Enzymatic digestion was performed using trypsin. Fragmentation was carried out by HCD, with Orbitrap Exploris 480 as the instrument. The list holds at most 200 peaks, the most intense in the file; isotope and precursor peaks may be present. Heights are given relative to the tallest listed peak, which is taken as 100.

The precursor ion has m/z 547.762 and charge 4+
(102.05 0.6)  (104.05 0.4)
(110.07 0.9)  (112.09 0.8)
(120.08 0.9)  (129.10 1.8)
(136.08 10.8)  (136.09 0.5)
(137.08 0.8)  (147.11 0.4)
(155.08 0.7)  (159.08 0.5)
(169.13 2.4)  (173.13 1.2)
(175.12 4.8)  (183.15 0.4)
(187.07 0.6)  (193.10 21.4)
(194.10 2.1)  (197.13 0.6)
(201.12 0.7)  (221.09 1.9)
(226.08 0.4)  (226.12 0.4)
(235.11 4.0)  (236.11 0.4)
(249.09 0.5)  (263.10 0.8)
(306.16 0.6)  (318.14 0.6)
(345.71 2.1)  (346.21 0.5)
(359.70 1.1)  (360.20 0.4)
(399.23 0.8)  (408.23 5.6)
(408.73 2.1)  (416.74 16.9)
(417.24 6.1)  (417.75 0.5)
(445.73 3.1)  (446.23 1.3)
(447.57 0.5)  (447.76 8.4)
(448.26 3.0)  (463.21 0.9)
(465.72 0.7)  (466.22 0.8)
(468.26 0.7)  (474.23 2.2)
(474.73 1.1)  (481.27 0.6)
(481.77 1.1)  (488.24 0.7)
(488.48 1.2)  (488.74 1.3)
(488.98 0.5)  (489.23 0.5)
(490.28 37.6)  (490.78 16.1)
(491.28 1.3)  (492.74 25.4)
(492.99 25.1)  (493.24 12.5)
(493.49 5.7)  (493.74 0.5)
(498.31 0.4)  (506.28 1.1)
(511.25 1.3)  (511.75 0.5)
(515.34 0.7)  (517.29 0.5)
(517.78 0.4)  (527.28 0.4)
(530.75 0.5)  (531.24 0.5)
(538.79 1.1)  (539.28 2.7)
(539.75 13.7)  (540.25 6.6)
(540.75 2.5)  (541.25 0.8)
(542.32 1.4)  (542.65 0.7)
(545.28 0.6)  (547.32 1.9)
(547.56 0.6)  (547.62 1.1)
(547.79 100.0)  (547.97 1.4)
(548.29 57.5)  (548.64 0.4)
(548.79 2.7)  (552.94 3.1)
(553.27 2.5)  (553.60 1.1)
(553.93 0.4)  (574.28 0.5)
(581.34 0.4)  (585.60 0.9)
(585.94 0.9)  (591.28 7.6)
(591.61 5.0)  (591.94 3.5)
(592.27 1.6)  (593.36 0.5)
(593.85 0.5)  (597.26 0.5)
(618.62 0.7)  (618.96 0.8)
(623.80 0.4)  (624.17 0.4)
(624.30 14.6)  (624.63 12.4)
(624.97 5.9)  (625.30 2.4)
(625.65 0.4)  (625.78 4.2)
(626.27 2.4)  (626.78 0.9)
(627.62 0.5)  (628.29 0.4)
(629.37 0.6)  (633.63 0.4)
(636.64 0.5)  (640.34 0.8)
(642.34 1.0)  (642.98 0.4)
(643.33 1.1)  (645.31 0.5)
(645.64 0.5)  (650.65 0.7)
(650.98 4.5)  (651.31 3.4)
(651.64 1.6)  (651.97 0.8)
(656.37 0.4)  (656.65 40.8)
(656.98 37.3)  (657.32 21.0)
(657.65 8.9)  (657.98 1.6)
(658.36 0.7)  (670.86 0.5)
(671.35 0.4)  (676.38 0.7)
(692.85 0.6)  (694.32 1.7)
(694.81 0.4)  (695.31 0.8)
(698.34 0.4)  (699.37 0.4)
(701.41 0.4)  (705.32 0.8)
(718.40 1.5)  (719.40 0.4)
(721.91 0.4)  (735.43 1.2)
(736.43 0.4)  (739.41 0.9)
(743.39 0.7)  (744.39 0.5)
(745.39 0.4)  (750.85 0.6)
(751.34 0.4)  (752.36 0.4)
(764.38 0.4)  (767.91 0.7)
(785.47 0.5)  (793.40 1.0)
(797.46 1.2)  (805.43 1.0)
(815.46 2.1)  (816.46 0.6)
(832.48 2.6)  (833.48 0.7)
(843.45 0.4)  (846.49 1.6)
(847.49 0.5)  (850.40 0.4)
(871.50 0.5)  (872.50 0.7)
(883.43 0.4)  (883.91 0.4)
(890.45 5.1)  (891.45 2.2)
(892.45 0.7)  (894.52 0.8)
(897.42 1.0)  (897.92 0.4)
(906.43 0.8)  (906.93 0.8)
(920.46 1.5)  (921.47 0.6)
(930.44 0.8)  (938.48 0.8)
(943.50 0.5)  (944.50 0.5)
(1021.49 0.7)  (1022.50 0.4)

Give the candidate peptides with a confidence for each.
GYPVDRLHGDMPQMMRER
Assignment confidence: 0.99

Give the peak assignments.
mz,ion
656.65,y16^3+
656.98,y16^3+ isotope
492.74,y16^4+
492.99,y16^4+ isotope
193.10,a2
657.32,y16^3+ 2nd isotope
624.30,y15^3+
539.75,y8^2+
493.24,y16^4+ 2nd isotope
624.63,y15^3+ isotope
136.08,immonium Y
657.65,y16^3+ 3rd isotope
591.28,y14^3+
540.25,y8^2+ isotope
624.97,y15^3+ 2nd isotope
493.49,y16^4+ 3rd isotope
591.61,y14^3+ isotope
175.12,y1
625.78,y10^2+
591.94,y14^3+ 2nd isotope
552.94,y13^3+
553.27,y13^3+ isotope
540.75,y8^2+ 2nd isotope
625.30,y15^3+ 3rd isotope
626.27,y10^2+ isotope
474.23,y7^2+
194.10,a2 isotope
221.09,b2
592.27,y14^3+ 3rd isotope
718.40,internal PVDRLH
474.73,y7^2+ isotope
553.60,y13^3+ 2nd isotope
626.78,y10^2+ 2nd isotope
110.07,immonium H
463.21,y11^3+
137.08,immonium Y isotope
541.25,y8^2+ 3rd isotope
938.48,b8
466.22,y7-NH3^2+ isotope
705.32,y5-NH3
112.09,immonium R-NH3
465.72,y7-NH3^2+
468.26,internal PVDR
750.85,y12^2+
102.05,immonium E
318.14,b3
597.26,y9^2+
531.24,y8-H2O^2+ isotope
530.75,y8-H2O^2+
574.28,y4-NH3
719.40,internal PVDRLH isotope
553.93,y13^3+ 3rd isotope
581.34,internal PVDRL
104.05,immonium M
850.40,y6